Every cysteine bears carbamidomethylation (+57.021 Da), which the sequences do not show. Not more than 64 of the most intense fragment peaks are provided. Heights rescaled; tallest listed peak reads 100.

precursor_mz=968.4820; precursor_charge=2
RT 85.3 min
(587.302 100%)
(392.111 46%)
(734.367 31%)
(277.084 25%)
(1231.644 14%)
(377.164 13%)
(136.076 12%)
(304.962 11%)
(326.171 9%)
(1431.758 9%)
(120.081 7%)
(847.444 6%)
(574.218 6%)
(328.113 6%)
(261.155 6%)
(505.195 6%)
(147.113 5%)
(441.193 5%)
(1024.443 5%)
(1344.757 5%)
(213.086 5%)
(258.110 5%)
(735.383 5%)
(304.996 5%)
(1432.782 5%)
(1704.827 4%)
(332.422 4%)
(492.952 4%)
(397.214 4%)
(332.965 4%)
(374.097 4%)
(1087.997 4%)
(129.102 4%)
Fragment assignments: immonium F at 120.081; y(1)-H2O at 129.102; y(1) at 147.113; b(2)-CH4SO at 213.086; b(2) at 277.084; internal PID at 326.171; b(3)-CH4SO at 328.113; b(3)-H2O at 374.097; y(3) at 377.164; b(3) at 392.111; b(4)-CH4SO at 441.193; b(4) at 505.195; b(5)-H2O at 574.218; y(5) at 587.302; y(6) at 734.367; y(7) at 847.444; y(11) at 1231.644; y(12) at 1344.757; y(13) at 1431.758
Sequence: M[+15.9949]EDLSLGDVLLFPIDDK
Confidence: very strong
Other possibilities: -
Calculated monoisotopic mass: 1934.9547 Da | Explained intensity: 80% | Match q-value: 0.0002 | Source protein: Chromodomain-helicase-DNA-binding protein 1-like (Chd1l, Q9CXF7) | Position in protein: 777-793 | Neutral mass: 1934.949 Da | Residues whose order the peaks leave open: M1-E2, G7-L10, P13-I14

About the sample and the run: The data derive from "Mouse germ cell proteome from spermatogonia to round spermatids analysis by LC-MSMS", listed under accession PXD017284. Organism of origin: Mus musculus. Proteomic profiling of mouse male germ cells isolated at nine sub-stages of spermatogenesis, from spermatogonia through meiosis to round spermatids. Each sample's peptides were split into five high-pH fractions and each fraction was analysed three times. Sample details: material: male germ cells; time: round spermatids; fraction: fraction 1. Protease: trypsin. Spectra from Q Exactive HF, fragmentation method HCD.